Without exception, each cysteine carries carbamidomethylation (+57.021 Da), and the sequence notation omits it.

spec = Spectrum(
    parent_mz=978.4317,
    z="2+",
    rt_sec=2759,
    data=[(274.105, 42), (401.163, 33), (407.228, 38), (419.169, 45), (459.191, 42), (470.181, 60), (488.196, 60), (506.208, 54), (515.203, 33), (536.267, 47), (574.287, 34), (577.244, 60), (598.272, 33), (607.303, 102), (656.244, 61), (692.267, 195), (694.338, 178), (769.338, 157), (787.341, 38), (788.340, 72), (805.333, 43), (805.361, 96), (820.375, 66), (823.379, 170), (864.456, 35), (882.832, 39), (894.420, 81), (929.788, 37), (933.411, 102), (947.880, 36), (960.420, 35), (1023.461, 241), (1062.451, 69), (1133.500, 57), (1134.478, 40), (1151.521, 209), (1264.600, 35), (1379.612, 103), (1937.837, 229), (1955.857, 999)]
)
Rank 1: STETSADLQEAESAEM(ox)LK, 0.99
Chemical formula: C78H130N20O36S
Monoisotopic mass: 1954.8677 Da
Precursor error: -9.7 ppm
Bonds covered: 12 of 17
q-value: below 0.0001
Protein match: A-kinase anchoring protein 12 (AKAP12, A0A3Q1MSB2)
Measured neutral mass: 1954.849 Da
Residues the ladder does not order: S1-T4, M16-K18
Peak identities: 407.228 -> y(3) | 536.267 -> y(4) | 607.303 -> y(5) | 694.338 -> y(6) | 823.379 -> y(7) | 894.420 -> y(8) | 1023.461 -> y(9) | 1151.521 -> y(10) | 1264.600 -> y(11) | 1379.612 -> y(12) | 769.338 -> y(14)^2+ | 419.169 -> b(4) | 506.208 -> b(5) | 577.244 -> b(6) | 692.267 -> b(7) | 805.361 -> b(8) | 933.411 -> b(9) | 1062.451 -> b(10) | 1133.500 -> b(11) | 1134.478 -> y(10)-NH3 | 401.163 -> b(4)-H2O | 488.196 -> b(5)-H2O | 787.341 -> b(8)-H2O | 1955.857 -> parent

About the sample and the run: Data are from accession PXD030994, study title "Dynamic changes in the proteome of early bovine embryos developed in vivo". In terms of species, the sample is from Bos taurus. Experimental condition: strain: Holstein (donor dams); material: pooled embryos; setting: developed in vivo; time: blastocyst. The protease here was trypsin. Instrument used: timsTOF Pro.